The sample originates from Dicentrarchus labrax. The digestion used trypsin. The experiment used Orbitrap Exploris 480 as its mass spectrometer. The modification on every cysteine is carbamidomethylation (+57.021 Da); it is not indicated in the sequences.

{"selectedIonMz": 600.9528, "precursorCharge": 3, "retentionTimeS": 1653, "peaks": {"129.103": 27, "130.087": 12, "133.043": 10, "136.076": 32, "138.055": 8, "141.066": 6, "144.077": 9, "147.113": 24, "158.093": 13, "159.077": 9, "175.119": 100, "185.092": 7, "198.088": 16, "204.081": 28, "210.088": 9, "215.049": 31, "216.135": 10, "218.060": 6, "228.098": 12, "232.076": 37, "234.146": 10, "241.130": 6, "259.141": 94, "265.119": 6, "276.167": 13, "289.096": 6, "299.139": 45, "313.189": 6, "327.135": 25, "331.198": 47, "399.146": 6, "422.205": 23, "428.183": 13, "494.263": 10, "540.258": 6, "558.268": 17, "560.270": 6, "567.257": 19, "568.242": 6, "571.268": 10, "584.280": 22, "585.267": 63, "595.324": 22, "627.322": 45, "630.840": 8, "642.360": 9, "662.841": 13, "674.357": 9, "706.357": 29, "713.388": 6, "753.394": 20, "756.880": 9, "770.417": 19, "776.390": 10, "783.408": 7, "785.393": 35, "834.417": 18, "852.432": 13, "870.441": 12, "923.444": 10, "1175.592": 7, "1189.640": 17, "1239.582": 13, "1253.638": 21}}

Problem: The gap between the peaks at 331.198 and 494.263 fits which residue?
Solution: The step is 163.065; tyrosine (Y) has residue mass 163.063 and matches it.

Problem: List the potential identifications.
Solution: ACGTSAPYM[Oxidation]RPVYPSK (firm)

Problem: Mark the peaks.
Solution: y3 (331.198), y10²⁺ (627.322), b2 (232.076), y14²⁺ (785.393), Imm-Y (136.076), y12²⁺ (706.357), a2 (204.081), y1-H2O (129.103), y1 (147.113), y10-CH4SO²⁺ (595.324), y10 (1253.638), y14-CH4SO²⁺ (753.394), y10-CH4SO (1189.640), y11²⁺ (662.841), y1-NH3 (130.087), y2 (234.146), Imm-C(cam) (133.043), y14-H2O²⁺ (776.390), y4 (494.263), y2-H2O (216.135), y12-CH4SO²⁺ (674.357), y13²⁺ (756.880), y11-CH4SO²⁺ (630.840), y3-H2O (313.189), b3 (289.096)

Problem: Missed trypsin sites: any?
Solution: Zero.

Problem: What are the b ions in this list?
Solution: b2 and b3.

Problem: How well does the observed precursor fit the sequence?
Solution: By calculation the m/z is 600.9518, which means an error of +1.7 ppm.

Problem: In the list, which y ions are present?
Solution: y1, y2, y3, y4, y10, y11, y12, y13 and y14.